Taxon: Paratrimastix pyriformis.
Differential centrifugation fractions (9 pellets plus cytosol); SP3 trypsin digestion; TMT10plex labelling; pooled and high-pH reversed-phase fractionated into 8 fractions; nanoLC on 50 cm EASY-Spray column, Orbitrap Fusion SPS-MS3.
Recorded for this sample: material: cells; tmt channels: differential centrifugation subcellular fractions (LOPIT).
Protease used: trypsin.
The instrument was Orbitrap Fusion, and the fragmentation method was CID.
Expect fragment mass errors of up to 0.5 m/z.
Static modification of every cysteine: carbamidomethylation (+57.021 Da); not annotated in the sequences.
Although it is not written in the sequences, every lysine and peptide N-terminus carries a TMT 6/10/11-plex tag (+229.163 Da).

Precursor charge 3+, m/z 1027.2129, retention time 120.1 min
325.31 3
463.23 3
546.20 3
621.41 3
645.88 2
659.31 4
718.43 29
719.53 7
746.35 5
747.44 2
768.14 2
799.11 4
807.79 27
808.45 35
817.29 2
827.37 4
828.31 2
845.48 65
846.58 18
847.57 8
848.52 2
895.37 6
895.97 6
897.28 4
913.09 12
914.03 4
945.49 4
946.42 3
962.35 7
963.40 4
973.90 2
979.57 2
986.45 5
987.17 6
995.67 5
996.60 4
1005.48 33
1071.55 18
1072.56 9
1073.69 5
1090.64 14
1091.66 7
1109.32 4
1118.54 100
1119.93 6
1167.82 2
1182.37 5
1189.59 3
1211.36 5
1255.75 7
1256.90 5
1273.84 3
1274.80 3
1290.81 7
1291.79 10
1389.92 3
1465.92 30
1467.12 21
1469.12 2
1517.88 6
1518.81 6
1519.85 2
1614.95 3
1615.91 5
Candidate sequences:
1. GSGDLSVPEPSPIPQVTVQDEPSASK [very high, 99%]
Modified residues: only the fixed ones; Chemical formula: C128[13C]8H221N31[15N]2O47; Matched intensity: 70%; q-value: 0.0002; Protein match: Major facilitator superfamily (MFS) profile domain-containing protein (PAPYR_9444, A0ABQ8UDY6); Residues: 2-27; Protein's organism: Paratrimastix pyriformis; Precursor neutral mass: 3078.617 Da; Order taken from the database: G1-L5, P8-E9, P10-S11, P12-I13, Q19-E21, S23-A24, S25-K26
Matched peaks:
463.23	y2+
621.41	y4+
645.88	y10++
659.31	b5+
718.43	y5+
719.53	y5+ M+1
746.35	b6+
747.44	b6+ M+1
807.79	y13++
845.48	b7+
846.58	b7+ M+1
913.09	y15++
995.67	b18++
1005.48	y17++
1071.55	b9+
1072.56	b9+ M+1
1090.64	y8+
1091.66	y8+ M+1
1118.54	y19++
1167.82	y20++
1189.59	y9+
1211.36	y21++
1255.75	b11+
1256.90	b11+ M+1
1290.81	y10+
1389.92	y11+
1465.92	b13+
1517.88	y12+
1518.81	y12+ M+1
1614.95	y13+